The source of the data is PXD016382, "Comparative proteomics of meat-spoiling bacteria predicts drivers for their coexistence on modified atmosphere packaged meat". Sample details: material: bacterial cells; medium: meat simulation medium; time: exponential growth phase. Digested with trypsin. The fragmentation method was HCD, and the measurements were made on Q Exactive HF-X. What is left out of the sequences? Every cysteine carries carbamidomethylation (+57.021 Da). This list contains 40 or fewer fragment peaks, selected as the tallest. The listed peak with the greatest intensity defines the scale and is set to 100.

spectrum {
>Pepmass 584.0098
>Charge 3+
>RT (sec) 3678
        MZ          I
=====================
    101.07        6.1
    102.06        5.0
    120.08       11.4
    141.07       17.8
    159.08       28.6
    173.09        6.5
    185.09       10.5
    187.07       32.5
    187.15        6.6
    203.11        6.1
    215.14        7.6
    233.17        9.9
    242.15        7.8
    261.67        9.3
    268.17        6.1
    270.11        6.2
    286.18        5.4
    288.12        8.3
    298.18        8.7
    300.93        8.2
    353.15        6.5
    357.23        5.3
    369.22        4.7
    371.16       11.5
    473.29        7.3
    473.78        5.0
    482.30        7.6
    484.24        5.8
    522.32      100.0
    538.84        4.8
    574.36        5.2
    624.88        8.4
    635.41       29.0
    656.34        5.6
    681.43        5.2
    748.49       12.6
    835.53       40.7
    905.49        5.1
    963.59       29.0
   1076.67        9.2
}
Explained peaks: 522.32 = y4 | 261.67 = y4(2+) | 635.41 = y5 | 748.49 = y6 | 835.53 = y7 | 963.59 = y8 | 482.30 = y8(2+) | 1076.67 = y9 | 538.84 = y9(2+) | 574.36 = y10(2+) | 624.88 = y11(2+) | 681.43 = y12(2+) | 187.07 = b2 | 288.12 = b3 | 473.29 = y8-H2O(2+) | 473.78 = y8-NH3(2+) | 270.11 = b3-H2O | 371.16 = b4-H2O | 484.24 = b5-H2O | 656.34 = b7-H2O | 159.08 = a2 | 173.09 = int. TA | 185.09 = int. TT-H2O | 187.15 = int. TL-CO | 203.11 = int. TT | 215.14 = int. TL | 242.15 = int. IQ | 268.17 = int. LTA-H2O | 286.18 = int. LTA | 101.07 = imm(Q) | 102.06 = imm(E)
Top candidate: GETTLTAIQSLLPHLR, 0.99
Mods: none
Formula: C77H132N22O24
Monoisotopic mass: 1748.9785 Da
Mass error: +16.6 ppm
Cleavages seen: 11 of 15
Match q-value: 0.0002
Protein match: 16S rRNA (Cytosine(1402)-N(4))-methyltransferase (mraW, A0A5F0MH41)
Residues: 114-129
Precursor neutral mass: 1749.008 Da